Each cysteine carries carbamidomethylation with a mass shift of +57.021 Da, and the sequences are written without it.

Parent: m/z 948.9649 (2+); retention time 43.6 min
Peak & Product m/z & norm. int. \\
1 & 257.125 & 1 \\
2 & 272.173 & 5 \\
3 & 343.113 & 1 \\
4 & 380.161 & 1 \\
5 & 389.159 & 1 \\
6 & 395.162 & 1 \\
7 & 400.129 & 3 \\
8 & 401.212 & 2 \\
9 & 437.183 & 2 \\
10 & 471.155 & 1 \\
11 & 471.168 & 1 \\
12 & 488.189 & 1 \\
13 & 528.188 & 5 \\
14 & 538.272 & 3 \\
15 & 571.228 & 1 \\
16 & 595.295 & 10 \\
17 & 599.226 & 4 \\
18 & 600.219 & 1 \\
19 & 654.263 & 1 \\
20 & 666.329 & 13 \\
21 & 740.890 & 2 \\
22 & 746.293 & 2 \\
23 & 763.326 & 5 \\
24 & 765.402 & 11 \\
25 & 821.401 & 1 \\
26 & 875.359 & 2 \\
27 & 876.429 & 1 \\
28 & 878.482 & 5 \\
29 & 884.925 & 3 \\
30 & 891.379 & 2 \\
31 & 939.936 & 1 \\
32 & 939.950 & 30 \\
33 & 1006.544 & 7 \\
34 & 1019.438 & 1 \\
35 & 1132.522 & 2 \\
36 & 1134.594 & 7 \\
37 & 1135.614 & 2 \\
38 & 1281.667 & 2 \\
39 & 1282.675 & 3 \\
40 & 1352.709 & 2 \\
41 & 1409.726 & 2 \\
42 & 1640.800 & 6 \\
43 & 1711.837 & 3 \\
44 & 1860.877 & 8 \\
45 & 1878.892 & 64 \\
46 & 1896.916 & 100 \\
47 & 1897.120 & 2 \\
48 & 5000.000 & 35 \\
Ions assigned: y2 +PR at 272.173; y3 +E at 401.212; y4 +H at 538.272; y5 +G at 595.295; y6 +A at 666.329; y7 +V at 765.402; y8 +I at 878.482; y9 +Q at 1006.544; y10 +Q at 1134.594; y11 +F at 1281.667; y12 +A at 1352.709; y13 +G at 1409.726; y14²⁺ +A at 740.890; y15 +C at 1640.800; y16 +A at 1711.837; y17²⁺ +G at 884.925; b3 +QGA at 257.125; b5 +CA at 488.189; b8 +GAF at 763.326; b9 +Q at 891.379; b10 +Q at 1019.438; b11 +I at 1132.522; y17-NH3²⁺ at 876.429; b4-NH3 at 400.129; b5-NH3 at 471.168; b6-NH3 at 528.188; b7-NH3 at 599.226; b8-NH3 at 746.293; parent-H2O²⁺ at 939.950; parent at 1896.916; y11+i at 1282.675
Best match: QGACAGAFQQIVAGHEPR
Match probability: 99%
PTMs: only the fixed ones
Calculated monoisotopic mass: 1895.9061 Da
Mass error: +4.8 ppm
Cleavages seen: 16 of 17
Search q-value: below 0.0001
Observed mass: 1895.915 Da
Order not shown by the fragments: P17-R18

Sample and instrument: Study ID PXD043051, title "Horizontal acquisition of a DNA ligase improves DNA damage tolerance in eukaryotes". Sample origin: Adineta vaga. Bdelloid rotifer Adineta vaga was exposed to X-ray radiation and its soluble proteome was compared with non-irradiated animals at several times after irradiation. The aim was to find proteins induced by ionizing radiation, such as a horizontally acquired DNA ligase. Experimental condition: material: whole animal soluble protein extract. Enzyme used for proteolysis: trypsin. What were the spectra measured on? timsTOF Pro.